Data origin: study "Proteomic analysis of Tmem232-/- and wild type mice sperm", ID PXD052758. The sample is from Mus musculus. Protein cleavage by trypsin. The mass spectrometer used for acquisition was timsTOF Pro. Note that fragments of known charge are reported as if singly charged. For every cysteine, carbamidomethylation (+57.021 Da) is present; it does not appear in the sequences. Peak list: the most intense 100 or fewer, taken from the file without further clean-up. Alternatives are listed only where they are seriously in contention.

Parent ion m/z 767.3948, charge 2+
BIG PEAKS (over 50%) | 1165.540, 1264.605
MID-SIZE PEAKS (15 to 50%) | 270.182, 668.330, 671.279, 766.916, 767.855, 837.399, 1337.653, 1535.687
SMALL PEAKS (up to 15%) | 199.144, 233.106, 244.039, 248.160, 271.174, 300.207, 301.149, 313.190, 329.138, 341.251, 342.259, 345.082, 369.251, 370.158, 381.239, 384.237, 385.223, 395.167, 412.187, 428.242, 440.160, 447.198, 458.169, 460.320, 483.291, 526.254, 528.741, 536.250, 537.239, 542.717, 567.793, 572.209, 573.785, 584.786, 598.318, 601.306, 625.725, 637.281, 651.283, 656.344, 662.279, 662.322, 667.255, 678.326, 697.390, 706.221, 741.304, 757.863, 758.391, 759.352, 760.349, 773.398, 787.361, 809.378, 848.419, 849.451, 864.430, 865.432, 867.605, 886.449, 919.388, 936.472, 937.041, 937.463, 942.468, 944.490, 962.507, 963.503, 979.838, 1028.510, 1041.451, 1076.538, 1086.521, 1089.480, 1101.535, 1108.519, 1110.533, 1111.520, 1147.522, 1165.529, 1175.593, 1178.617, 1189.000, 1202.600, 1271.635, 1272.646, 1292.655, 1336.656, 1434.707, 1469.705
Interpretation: VVAVGGDVDM[Oxidation]DVLTK [high]
PTMs: oxidation on M10
Formula: C65H112N16O24S
Precursor mass error: -0.4 ppm
Matched intensity: 43%
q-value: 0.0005
From protein: Collagen alpha-2(VI) chain (Col6a2, Q02788)
Assigned peaks:
- y11, 1165.540
- y12, 1264.605
- y7, 837.399
- b3, 270.182
- y13^2, 668.330
- y10, 1108.519
- y8, 936.472
- b4, 369.251
- y11-CH4SO, 1101.535
- b7, 598.318
- y14, 1434.707
- prec-H2O^2, 758.391
- y4, 460.320
- b6, 483.291
- y11-H2O, 1147.522
- b8, 697.390
- y2, 248.160
- y9^2, 526.254
- b2, 199.144